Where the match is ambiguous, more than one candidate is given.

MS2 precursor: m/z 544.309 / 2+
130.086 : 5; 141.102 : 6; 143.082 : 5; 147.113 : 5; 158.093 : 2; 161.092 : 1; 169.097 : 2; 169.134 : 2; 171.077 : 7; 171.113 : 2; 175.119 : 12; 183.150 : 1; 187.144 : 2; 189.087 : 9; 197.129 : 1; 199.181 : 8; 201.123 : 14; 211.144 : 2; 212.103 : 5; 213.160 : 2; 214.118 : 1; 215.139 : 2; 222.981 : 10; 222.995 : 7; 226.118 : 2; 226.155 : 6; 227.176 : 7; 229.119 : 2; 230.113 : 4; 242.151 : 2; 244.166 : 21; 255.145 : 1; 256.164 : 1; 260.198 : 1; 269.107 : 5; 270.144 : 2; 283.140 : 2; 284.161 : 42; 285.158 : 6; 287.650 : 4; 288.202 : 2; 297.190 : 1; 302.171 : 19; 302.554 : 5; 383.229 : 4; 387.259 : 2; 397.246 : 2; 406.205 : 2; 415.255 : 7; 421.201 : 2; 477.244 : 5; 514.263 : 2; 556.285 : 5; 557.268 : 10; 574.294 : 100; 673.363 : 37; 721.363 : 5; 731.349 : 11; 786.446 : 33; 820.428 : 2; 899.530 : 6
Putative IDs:
* STIIVPAGSSR (confidence 99%)
Chemical formula: C46H82N14O16
Matched intensity: 70%
Organism: Cajanus cajan
Precursor neutral mass: 1086.603 Da
Assignments: 175.12 -> y1, 406.21 -> y4, 477.24 -> y5, 574.29 -> y6, 287.65 -> y6^2, 673.36 -> y7, 786.45 -> y8, 899.53 -> y9, 189.09 -> b2, 302.17 -> b3, 415.26 -> b4, 158.09 -> y1-NH3, 556.29 -> y6-H2O, 557.27 -> y6-NH3, 171.08 -> b2-H2O, 284.16 -> b3-H2O, 397.25 -> b4-H2O, 161.09 -> a2, 387.26 -> a4, 141.10 -> internal PA-CO, 169.10 -> internal PA, 169.13 -> internal VP-CO, 187.14 -> internal TI-CO, 197.13 -> internal VP, 199.18 -> internal II-CO, 213.16 -> internal IV, 215.14 -> internal TI, 226.12 -> internal PAG, 227.18 -> internal II

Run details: Material from Cajanus cajan was analysed. Recorded for this sample: material: leaf. Cleaved with trypsin. Instrument for these spectra: Q Exactive HF.